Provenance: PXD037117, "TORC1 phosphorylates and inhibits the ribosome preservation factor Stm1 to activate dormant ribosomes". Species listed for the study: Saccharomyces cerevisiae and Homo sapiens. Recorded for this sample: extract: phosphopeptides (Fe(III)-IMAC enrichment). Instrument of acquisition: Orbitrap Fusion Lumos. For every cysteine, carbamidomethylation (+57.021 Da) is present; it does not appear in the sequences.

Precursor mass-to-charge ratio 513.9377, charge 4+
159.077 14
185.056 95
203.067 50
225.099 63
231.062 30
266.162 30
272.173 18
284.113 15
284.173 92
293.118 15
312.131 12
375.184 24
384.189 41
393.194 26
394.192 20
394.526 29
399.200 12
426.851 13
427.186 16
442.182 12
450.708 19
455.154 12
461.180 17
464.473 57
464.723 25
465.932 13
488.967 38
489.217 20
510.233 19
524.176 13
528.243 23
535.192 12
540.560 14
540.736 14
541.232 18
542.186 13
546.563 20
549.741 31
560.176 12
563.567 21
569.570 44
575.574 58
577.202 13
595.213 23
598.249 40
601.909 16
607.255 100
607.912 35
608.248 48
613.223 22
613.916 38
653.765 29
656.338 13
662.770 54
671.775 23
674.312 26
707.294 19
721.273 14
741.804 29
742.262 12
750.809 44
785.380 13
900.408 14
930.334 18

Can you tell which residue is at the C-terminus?
Lysine [K].

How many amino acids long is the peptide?
Length: 17 residues.

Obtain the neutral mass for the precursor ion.
Result 2051.722 Da; calc: (m/z − 1.00728) × 4.

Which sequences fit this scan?
DDSHSAEDS[Phospho]EDEKEDHK (99%)

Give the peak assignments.
159.077 = SA internal, 203.067 = a2, 225.099 = SH internal, 231.062 = b2, 266.162 = y2-H2O, 284.173 = y2, 312.131 = SHS internal, 384.189 = y6-H2O++, 393.194 = y6++, 399.200 = y3, 450.708 = y7++, 455.154 = b4, 510.233 = y4-H2O, 524.176 = b5-H2O, 528.243 = y4, 542.186 = b5, 549.741 = y9-H3PO4++, 595.213 = b6-H2O, 607.255 = y10-H3PO4++, 613.223 = b6, 656.338 = y5, 671.775 = y11-H3PO4++, 707.294 = y12-H3PO4++, 742.262 = b7, 750.809 = y13-H3PO4++, 785.380 = y6, 900.408 = y7